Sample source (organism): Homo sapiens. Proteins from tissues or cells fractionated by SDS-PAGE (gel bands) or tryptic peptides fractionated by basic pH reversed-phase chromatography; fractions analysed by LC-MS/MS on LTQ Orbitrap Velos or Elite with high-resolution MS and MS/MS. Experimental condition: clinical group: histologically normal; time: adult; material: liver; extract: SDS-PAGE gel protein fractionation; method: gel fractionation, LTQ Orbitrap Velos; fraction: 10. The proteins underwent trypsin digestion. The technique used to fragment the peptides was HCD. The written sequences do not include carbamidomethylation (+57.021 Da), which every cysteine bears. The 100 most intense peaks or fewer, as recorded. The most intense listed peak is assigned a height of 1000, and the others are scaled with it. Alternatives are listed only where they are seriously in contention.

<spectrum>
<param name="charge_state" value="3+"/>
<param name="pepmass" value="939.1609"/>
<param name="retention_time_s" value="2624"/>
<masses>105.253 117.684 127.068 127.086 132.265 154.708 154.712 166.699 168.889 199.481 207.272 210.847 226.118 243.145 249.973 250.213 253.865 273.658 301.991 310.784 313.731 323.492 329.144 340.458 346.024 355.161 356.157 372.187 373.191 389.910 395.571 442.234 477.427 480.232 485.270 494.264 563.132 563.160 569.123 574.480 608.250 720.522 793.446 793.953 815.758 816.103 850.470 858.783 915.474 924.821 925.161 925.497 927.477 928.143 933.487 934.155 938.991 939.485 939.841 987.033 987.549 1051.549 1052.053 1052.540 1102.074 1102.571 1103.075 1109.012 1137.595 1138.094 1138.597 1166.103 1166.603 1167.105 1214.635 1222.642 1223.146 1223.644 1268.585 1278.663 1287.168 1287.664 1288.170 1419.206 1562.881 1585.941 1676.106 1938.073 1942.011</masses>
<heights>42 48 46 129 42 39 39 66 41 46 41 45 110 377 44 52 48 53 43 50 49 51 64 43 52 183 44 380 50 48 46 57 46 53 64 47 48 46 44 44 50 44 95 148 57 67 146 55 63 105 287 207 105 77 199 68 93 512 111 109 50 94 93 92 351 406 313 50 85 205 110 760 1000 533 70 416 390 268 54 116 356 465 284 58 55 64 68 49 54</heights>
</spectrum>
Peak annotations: 793.446 [y13^2+]; 850.470 [y14^2+]; 987.033 [y16^2+]; 1051.549 [y17^2+]; 1102.074 [y18^2+]; 1137.595 [y19^2+]; 1166.103 [y20^2+]; 1222.642 [y21^2+]; 1287.168 [y22^2+]; 243.145 [b2]; 372.187 [b3]; 485.270 [b4]; 226.118 [b2-NH3]; 355.161 [b3-NH3]; 933.487 [p-NH3^3+]; 373.191 [b3 M+1]; 793.953 [y13^2+ M+1]; 1052.053 [y17^2+ M+1]; 1102.571 [y18^2+ M+1]; 1103.075 [y18^2+ M+2]; 1138.094 [y19^2+ M+1]; 1138.597 [y19^2+ M+2]; 1166.603 [y20^2+ M+1]; 1167.105 [y20^2+ M+2]; 1223.146 [y21^2+ M+1]; 1223.644 [y21^2+ M+2]; 1287.664 [y22^2+ M+1]; 1288.170 [y22^2+ M+2]
Assignment: [+43.0058]-AKELGATECINPQDYKKPIQEVLK, probability 70%; or AK[+43.0058]ELGATECINPQDYKKPIQEVLK, probability 15%
The doubt is over which residue is modified.
Measured neutral mass: 2814.461 Da